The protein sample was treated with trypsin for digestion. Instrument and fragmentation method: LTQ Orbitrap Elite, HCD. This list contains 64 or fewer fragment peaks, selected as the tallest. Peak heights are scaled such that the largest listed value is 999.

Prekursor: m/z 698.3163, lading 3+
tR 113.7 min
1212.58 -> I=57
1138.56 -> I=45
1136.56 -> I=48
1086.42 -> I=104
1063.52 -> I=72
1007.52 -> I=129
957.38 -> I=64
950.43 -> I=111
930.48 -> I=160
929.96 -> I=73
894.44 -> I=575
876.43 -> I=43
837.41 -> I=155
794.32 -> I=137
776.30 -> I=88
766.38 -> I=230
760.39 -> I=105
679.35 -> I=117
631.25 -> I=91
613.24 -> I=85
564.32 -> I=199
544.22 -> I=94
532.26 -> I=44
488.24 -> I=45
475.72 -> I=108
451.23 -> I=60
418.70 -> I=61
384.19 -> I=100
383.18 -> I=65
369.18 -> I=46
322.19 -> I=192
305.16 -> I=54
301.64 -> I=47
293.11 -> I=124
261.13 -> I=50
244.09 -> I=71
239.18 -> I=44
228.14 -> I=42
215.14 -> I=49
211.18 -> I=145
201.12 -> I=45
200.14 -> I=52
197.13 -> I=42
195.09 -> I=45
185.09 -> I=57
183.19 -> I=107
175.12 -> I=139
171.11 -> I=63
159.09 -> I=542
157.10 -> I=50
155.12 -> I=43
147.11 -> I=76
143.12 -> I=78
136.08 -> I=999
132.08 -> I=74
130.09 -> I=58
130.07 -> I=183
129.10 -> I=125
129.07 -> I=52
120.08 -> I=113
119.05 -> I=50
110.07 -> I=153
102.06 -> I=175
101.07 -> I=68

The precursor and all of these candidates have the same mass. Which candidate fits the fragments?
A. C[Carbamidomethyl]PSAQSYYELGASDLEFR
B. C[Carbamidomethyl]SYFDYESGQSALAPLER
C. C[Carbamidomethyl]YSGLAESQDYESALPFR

A, namely C[Carbamidomethyl]PSAQSYYELGASDLEFR. A count of matched b and y ions gives 15 for A, 1 for B and 2 for C.

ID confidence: 99%
Matched peaks: imm Q at 101.07; imm E at 102.06; imm F at 120.08; internal GA at 129.07; imm Y at 136.08; internal LG-CO at 143.12; internal PS-CO at 157.10; internal LG at 171.11; y1 at 175.12; internal PS at 185.09; internal YE at 293.11; y2-NH3 at 305.16; y2 at 322.19; internal PSAQ at 384.19; y3 at 451.23; b5 at 544.22; y4 at 564.32; b6-H2O at 613.24; b6 at 631.25; y5 at 679.35; y6 at 766.38; b7-H2O at 776.30; b7 at 794.32; y7 at 837.41; y8-H2O at 876.43; y8 at 894.44; b8 at 957.38; y9 at 1007.52; b9 at 1086.42; y10 at 1136.56
Likely also present: GHGHVNYANIPSVMYTHPEVAWVGLNEEQLK (5+), giving y1 at 147.11; b2 at 195.09; b5 at 488.24; y6 at 760.39; b9 at 950.43; b10 at 1063.52